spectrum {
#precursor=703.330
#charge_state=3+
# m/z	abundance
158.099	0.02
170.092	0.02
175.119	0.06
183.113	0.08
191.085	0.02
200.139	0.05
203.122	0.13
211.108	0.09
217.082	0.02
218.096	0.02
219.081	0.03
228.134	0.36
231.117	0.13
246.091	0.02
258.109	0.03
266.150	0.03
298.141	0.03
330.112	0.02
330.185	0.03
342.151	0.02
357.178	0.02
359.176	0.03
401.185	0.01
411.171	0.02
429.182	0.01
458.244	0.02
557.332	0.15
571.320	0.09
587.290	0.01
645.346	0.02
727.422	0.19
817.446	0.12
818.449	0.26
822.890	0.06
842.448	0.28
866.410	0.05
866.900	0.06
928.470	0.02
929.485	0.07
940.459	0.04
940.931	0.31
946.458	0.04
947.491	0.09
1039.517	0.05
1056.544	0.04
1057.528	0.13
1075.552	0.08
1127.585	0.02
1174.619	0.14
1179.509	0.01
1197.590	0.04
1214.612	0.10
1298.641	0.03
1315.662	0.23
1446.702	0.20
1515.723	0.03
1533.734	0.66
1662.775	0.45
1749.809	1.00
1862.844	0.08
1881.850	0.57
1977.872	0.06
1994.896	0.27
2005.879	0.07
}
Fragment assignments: 1749.809 -> y16 | 1533.734 -> y14 | 1662.775 -> y15 | 228.134 -> b2 | 940.931 -> y17 2+ | 842.448 -> y7 | 1994.896 -> y18 | 1315.662 -> y12 | 1446.702 -> y13 | 727.422 -> y6 | 1214.612 -> y11 | 571.320 -> y5 | 211.108 -> b2-NH3 | 1862.844 -> y17-H2O | 175.119 -> y1 | 822.890 -> y15-H2O 2+ | 1977.872 -> y18-NH3 | 866.900 -> y16-NH3 2+ | 1039.517 -> y9-NH3 | 200.139 -> a2 | 866.410 -> y16-H2O 2+ | 1056.544 -> y9 | 1197.590 -> y11-NH3 | 1515.723 -> y14-H2O | 359.176 -> b3 | 219.081 -> int. MS | 1298.641 -> y12-NH3 | 246.091 -> int. NM | 342.151 -> b3-NH3 | 191.085 -> int. MS-CO | 218.096 -> int. NM-CO | 217.082 -> int. SE | 1127.585 -> y10 | 429.182 -> b4-NH3
Peptide call: LNMSESMTSAVDDRPIGER
How sure: 99%
Calculated monoisotopic mass: 2106.9674 Da
Observed mass: 2106.968 Da

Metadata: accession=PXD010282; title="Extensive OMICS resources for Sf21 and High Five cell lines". Species in the dataset: Spodoptera frugiperda and Trichoplusia ni. Sample details: strain: High Five; material: cells; extract: tryptic peptides, high pH reversed-phase prefractionated; method: MaxQuant Andromeda peak list, HCD FTMS. Digest: trypsin. Multiply charged fragments may be listed at their singly charged m/z, since the data were charge-deconvoluted.